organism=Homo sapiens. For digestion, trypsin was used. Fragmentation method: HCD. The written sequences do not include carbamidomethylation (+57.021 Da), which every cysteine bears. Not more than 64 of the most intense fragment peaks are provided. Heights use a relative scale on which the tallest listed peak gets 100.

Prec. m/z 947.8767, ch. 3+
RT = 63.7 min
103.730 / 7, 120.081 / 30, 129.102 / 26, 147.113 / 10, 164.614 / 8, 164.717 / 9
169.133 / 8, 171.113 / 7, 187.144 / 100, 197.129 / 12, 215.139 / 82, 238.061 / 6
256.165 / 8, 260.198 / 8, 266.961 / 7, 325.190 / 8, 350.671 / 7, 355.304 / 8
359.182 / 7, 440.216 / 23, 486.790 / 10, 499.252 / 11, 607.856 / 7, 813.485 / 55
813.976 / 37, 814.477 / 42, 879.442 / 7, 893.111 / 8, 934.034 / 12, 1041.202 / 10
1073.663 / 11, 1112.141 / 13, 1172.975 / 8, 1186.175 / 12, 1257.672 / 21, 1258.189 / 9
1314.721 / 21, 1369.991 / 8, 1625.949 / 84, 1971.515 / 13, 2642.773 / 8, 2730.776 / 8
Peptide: TIIGSFN[+0.9840]GALAAVPVQDLGSTVIKEVLK
ID confidence: 0.90
Mods: deamidation on N7
Chemical formula: C129H217N31O40
Calculated monoisotopic mass: 2840.5899 Da
Protein: Acetyl-CoA acetyltransferase, cytosolic (ACAT2, Q9BWD1)
Residues: 16-43
Neutral mass: 2840.608 Da
Residues whose order the peaks leave open: T1-I2, I3-F6, N7-L10, A11-V13, P14-L18, G19-V26
Peak labels: a2 = 187.144, y15 = 1625.949, b2 = 215.139, y15(2+) = 813.485, Imm-F = 120.081, y1-H2O = 129.102, int(PVQD) = 440.216, y22(2+) = 1112.141, b2-H2O = 197.129, y18(2+) = 934.034, y10 = 1073.663, y1 = 147.113, int(ALA) = 256.165, int(PVQ) = 325.190, y2 = 260.198, int(IG) = 171.113